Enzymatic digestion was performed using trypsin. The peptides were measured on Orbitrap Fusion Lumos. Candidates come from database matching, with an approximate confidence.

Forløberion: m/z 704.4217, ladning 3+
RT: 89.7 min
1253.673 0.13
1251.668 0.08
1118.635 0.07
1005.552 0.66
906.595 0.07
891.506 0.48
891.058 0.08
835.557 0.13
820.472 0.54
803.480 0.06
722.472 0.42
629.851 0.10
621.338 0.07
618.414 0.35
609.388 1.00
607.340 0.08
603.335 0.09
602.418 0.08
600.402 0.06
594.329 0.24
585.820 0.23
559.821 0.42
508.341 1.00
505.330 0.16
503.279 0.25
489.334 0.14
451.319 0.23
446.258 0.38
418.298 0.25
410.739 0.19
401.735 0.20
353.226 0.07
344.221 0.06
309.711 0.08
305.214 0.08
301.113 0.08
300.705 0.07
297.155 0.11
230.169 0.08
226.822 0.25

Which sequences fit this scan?
1) [TMTpro]-LSLSDANLSALLTGK[TMTpro] - 0.99

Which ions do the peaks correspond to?
- y2, 508.341
- y3, 609.388
- b7, 1005.552
- b5, 820.472
- b6, 891.506
- y4, 722.472
- b3, 618.414
- b1, 418.298
- y1, 451.319
- b2, 505.330
- y5, 835.557
- whole tag, 305.214
- internal DAN, 301.113
- y6, 906.595
- b8, 1118.635
- y4-NH3²⁺, 353.226
- b3-H2O, 600.402

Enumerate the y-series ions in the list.
y1, y2, y3, y4, y5 and y6.

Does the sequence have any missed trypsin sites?
None.